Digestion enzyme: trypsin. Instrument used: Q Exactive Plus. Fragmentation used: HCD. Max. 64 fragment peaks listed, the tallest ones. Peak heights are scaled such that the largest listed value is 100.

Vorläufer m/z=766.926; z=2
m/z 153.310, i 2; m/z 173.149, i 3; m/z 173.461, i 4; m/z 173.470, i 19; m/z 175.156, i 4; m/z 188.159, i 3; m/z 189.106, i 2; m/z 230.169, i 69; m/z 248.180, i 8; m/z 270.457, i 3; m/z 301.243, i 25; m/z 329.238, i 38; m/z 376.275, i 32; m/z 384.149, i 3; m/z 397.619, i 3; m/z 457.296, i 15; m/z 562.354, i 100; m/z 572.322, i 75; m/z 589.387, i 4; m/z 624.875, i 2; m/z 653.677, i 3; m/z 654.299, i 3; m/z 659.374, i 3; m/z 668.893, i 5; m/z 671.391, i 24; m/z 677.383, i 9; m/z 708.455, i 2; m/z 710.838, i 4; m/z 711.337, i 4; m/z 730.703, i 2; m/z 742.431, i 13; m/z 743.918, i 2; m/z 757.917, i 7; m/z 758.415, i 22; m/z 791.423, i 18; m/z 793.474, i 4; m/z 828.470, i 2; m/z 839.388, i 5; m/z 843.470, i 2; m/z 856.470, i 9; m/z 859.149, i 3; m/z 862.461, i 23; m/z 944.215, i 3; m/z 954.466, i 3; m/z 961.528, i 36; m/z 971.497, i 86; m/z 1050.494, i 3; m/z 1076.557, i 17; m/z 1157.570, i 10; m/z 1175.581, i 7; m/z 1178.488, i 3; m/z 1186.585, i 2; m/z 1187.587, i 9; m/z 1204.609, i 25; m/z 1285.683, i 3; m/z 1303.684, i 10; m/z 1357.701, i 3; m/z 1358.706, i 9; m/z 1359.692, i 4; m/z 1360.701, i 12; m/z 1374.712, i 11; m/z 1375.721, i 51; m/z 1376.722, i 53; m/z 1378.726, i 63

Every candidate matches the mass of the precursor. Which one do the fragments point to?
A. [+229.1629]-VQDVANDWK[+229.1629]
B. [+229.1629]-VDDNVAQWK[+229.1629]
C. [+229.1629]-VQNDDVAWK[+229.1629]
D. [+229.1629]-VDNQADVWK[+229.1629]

Candidate A. Matched b and y ions by option: 16 for A, 6 for B, 8 for C and 6 for D.

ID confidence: 99%
Matched peaks:
tag ion	230.169
a1	301.243
b1	329.238
y1	376.275
b2	457.296
y2	562.354
b3	572.322
y3-H2O	659.374
b4	671.391
y3	677.383
b5	742.431
precursor-H2O 2+	757.917
precursor-NH3 2+	758.415
y4	791.423
a6	828.470
b6	856.470
y5	862.461
b7-NH3	954.466
y6	961.528
b7	971.497
y7	1076.557
b8	1157.570
y8-NH3	1187.587
y8	1204.609